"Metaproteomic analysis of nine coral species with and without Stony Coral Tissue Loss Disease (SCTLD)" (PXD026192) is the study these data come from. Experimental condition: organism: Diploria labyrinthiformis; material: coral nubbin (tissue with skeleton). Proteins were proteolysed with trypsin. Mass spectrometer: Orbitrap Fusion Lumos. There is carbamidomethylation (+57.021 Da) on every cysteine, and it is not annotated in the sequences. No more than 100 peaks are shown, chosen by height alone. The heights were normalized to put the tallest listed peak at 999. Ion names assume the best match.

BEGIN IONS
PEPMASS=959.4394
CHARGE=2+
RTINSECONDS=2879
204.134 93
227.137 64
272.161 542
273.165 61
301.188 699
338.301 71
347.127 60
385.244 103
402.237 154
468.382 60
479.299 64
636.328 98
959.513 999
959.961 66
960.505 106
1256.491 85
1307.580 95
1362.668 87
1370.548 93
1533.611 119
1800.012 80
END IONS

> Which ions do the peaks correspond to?
204.13 y2, 301.19 y3, 402.24 y4, 636.33 y6, 1256.49 y11, 1370.55 y12, 1533.61 y13, 272.16 b3, 385.24 b4, 273.17 b3 isotope

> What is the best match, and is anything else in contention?
1. TGIIYNNEM(+15.99)DDFSTPGK (prob. 99%)